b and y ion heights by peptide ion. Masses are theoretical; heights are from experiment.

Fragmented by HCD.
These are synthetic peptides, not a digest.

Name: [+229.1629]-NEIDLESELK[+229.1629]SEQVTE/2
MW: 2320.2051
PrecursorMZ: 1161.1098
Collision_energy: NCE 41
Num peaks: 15
344.213 440 b1
473.256 909 b2
586.340 260 b3
701.367 999 b4
814.451 190 b5
815.459 230 b10(2+)
858.975 60 b11(2+)
923.496 130 b12(2+)
943.493 270 b6
987.525 90 b13(2+)
1030.525 100 b7
1049.568 70 y7
1159.568 140 b8
1162.652 40 y8
1272.652 70 b9

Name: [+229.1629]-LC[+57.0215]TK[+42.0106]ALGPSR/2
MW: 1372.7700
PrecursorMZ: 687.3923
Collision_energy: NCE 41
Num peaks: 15
175.119 759 y1
343.254 619 b1
359.204 200 y3
416.225 430 y4
423.241 70 b5(2+)
529.309 260 y5
600.346 250 y6
604.333 260 b3
770.452 260 y7
774.438 999 b4
845.475 899 b5
871.500 220 y8
958.559 220 b6
1015.581 220 b7
1031.530 490 y9

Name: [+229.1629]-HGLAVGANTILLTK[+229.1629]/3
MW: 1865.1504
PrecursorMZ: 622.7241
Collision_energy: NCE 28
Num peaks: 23
304.690 37 b4(2+)
354.224 37 b5(2+)
367.229 12 b1
376.276 317 y1
382.734 158 b6(2+)
418.253 110 b7(2+)
475.274 292 b8(2+)
477.323 695 y2
525.798 999 b9(2+)
537.335 37 b3
582.340 219 b10(2+)
590.407 512 y3
608.372 85 b4
638.882 171 b11(2+)
695.424 12 b12(2+)
703.492 500 y4
707.440 85 b5
764.462 24 b6
816.576 49 y5
835.499 61 b7
949.542 24 b8
1050.589 24 b9
1163.673 12 b10

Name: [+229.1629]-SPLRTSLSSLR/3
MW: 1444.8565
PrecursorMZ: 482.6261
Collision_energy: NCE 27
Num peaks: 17
175.119 809 y1
317.202 180 b1
342.224 669 b4(2+)
375.235 160 y3
392.748 130 b5(2+)
414.255 30 b2
436.264 50 b6(2+)
462.267 480 y4
492.806 130 b7(2+)
527.339 190 b3
536.322 160 b8(2+)
565.338 300 y10(2+)
575.351 190 y5
579.838 999 b9(2+)
636.380 949 b10(2+)
662.383 240 y6
763.431 300 y7

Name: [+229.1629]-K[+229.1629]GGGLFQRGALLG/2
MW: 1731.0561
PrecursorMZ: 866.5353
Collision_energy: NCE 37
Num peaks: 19
189.123 351 y2
509.826 592 b6(2+)
573.855 647 b7(2+)
586.367 278 y6
587.428 999 b1
651.906 462 b8(2+)
680.417 148 b9(2+)
701.471 166 b3
715.935 370 b10(2+)
758.492 703 b4
772.477 407 b11(2+)
829.019 222 b12(2+)
861.494 240 y8
871.577 351 b5
974.578 92 y9
1018.645 240 b6
1031.600 111 y10
1088.621 111 y11
1145.643 833 y12

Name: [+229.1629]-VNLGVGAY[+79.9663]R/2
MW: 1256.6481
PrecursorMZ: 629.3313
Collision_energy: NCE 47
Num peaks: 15
175.119 999 y1
329.239 509 b1
418.149 80 y2
443.282 779 b2
489.186 80 y3
546.207 260 y4
556.366 240 b3
613.387 749 b4
645.276 70 y5
702.297 180 y6
712.456 140 b5
769.477 260 b6
815.381 140 y7
840.514 70 b7
929.424 70 y8

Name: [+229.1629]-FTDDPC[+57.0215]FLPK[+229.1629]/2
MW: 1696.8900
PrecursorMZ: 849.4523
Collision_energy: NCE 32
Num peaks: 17
376.276 70 y1
377.239 120 b1
473.328 959 y2
478.286 50 b2
586.413 110 y3
593.313 320 b3
708.340 999 b4
733.481 50 y4
805.393 20 b5
893.512 30 y5
965.424 80 b6
990.564 609 y6
1105.591 110 y7
1112.492 160 b7
1220.618 20 y8
1225.576 210 b8
1321.666 40 y9

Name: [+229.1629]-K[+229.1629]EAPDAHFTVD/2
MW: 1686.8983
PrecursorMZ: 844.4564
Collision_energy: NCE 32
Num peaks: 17
233.113 20 y2
481.229 10 y4
500.297 390 b5(2+)
535.816 250 b6(2+)
587.428 40 b1
604.345 999 b7(2+)
618.288 30 y5
677.880 390 b8(2+)
689.325 40 y6
716.471 80 b2
728.403 230 b9(2+)
777.938 100 b10(2+)
787.508 80 b3
901.405 10 y8
999.588 270 b5
1070.625 160 b6
1207.684 30 b7

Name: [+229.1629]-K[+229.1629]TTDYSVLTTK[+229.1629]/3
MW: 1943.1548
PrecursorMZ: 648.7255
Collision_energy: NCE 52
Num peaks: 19
294.218 40 b1(2+)
344.742 40 b2(2+)
376.276 230 y1
395.265 60 b3(2+)
395.765 20 y5(2+)
452.779 999 b4(2+)
477.323 170 y2
520.813 40 y7(2+)
534.310 90 b5(2+)
577.827 80 b6(2+)
578.371 140 y3
587.428 80 b1
688.476 20 b2
691.455 50 y4
789.523 10 b3
904.550 130 b4
1067.614 20 b5
1154.646 20 b6
1155.646 10 y8

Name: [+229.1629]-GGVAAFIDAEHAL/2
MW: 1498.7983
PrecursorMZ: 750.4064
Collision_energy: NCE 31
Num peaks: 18
203.139 10 y2
287.192 10 b1
340.198 410 y3
344.213 10 b2
443.282 60 b3
469.241 50 y4
514.319 100 b4
540.278 90 y5
585.356 230 b5
649.341 999 b11(2+)
655.305 40 y6
684.859 619 b12(2+)
732.424 280 b6
768.389 20 y7
845.508 140 b7
960.535 290 b8
1031.572 130 b9
1160.615 599 b10

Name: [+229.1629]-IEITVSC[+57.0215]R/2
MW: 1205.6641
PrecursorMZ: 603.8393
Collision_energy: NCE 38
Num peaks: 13
175.119 999 y1
335.150 150 y2
343.254 599 b1
422.182 180 y3
472.297 949 b2
521.250 130 y4
585.381 549 b3
622.298 310 y5
686.429 879 b4
735.382 450 y6
785.497 320 b5
864.424 619 y7
872.529 220 b6

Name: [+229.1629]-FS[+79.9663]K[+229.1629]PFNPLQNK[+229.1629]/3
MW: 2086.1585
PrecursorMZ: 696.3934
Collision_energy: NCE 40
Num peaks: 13
309.692 40 y3(2+)
376.276 889 y1
377.239 440 b1
414.761 70 y5(2+)
451.251 120 b3(2+)
490.319 859 y2
544.237 60 b2
618.377 999 y3
731.461 250 y4
772.472 60 y9(2+)
828.514 789 y5
942.557 130 y6
1186.678 190 y8

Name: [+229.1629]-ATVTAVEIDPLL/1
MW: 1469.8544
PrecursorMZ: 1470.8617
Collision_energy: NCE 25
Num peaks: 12
301.207 10 b1
342.239 20 y3
402.255 20 b2
501.323 60 b3
602.371 60 b4
673.408 130 b5
772.477 260 b6
901.519 320 b7
1014.603 400 b8
1129.630 999 b9
1226.683 20 b10
1339.767 100 b11

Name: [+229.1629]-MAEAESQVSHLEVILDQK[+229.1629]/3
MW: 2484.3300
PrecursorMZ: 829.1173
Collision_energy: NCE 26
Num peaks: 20
376.276 320 y1
504.334 340 y2
619.361 460 y3
650.314 440 b10(2+)
662.395 160 y9(2+)
706.856 519 b11(2+)
732.445 450 y4
771.377 809 b12(2+)
820.911 999 b13(2+)
845.529 440 y5
877.453 699 b14(2+)
933.995 280 b15(2+)
944.598 260 y6
976.461 120 b7
991.509 320 b16(2+)
1055.538 120 b17(2+)
1073.640 509 y7
1075.529 100 b8
1162.561 170 b9
1186.724 160 y8